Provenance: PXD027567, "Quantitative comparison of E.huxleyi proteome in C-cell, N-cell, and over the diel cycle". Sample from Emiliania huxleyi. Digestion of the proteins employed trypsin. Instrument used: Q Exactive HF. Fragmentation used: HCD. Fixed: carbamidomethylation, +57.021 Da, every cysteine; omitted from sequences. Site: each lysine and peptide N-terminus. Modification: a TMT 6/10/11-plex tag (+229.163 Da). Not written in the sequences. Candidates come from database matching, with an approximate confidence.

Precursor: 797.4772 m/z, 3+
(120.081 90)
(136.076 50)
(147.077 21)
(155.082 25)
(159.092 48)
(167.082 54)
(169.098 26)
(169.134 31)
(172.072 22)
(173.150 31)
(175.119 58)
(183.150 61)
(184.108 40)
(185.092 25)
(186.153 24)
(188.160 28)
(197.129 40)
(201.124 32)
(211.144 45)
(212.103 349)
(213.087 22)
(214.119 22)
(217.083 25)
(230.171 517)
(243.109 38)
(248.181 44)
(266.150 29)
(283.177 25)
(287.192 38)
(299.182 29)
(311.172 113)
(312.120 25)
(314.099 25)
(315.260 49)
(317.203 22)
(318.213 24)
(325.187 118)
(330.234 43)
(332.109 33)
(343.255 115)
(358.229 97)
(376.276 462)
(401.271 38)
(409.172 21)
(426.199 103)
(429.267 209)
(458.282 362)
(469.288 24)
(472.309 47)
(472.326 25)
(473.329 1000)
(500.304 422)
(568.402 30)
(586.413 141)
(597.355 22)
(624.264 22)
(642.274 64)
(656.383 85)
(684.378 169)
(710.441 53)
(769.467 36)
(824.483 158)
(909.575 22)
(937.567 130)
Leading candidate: GAAAPLNIPNVDTDLIIPK
Match probability: 99%
Runners-up: -
Mods: only the fixed ones
Monoisotopic mass: 2389.3986 Da
Mass error: +4.7 ppm
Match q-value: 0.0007
Assigned peaks: 376.276 (y1 +K); 473.329 (y2 +P); 586.413 (y3 +I); 287.192 (b1 +G); 358.229 (b2 +A); 429.267 (b3 +A); 500.304 (b4 +A); 597.355 (b5 +P); 710.441 (b6 +L); 824.483 (b7 +N); 937.567 (b8 +I); 568.402 (y3-H2O); 330.234 (a2); 401.271 (a3); 472.309 (a4); 909.575 (a8); 169.098 (int. AP); 183.150 (int. PL-CO); 184.108 (int. PN-CO); 211.144 (int. PL); 212.103 (int. PN); 214.119 (int. NV); 217.083 (int. DT); 311.172 (int. PNV); 314.099 (int. DTD-H2O); 325.187 (int. PLN); 332.109 (int. DTD); 426.199 (int. PNVD); 642.274 (int. PNVDTD); 230.171 (intact tag)